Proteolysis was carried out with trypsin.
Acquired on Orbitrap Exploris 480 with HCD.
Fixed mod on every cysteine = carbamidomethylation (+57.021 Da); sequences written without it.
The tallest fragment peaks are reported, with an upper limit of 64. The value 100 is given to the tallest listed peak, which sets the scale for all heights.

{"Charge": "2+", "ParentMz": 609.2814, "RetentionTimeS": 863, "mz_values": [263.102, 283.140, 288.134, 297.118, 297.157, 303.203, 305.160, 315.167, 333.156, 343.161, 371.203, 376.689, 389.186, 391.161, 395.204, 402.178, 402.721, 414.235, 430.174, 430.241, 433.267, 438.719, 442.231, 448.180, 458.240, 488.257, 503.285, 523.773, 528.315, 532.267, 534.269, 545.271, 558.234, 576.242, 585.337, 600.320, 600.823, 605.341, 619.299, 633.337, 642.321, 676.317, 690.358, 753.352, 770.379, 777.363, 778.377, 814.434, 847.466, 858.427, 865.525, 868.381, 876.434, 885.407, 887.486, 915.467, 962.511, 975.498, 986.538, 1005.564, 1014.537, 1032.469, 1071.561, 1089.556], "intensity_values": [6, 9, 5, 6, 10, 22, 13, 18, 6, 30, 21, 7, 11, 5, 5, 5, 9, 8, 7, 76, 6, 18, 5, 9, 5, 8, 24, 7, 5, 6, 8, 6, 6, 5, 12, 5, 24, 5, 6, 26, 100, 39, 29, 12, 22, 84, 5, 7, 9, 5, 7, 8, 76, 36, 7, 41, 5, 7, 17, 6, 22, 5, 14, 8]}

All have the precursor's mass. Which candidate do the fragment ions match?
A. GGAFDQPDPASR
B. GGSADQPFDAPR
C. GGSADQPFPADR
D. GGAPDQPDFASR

A: GGAFDQPDPASR. Count of matched b and y ions: 9 for A, 1 for B, 1 for C and 2 for D.

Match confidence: 99%
Explained peaks: {"a4": 305.160, "b4": 333.156, "y7-H2O++": 376.689, "internal FDQ": 391.161, "b5-H2O": 430.174, "y4": 430.241, "b5": 448.180, "y5": 545.271, "b6-H2O": 558.234, "b6": 576.242, "y6": 642.321, "y7-NH3": 753.352, "y7": 770.379, "y8-NH3": 868.381, "y8": 885.407, "y9": 1032.469}
Likely co-fragmented peptide: RVDYVGPQVGK [z=2] - y3 303.203, b3 371.203, y5 528.315, b4 534.269, y6 585.337, b5 633.337, b6 690.358, y8 847.466, b8 915.467, b9 1014.537, b10 1071.561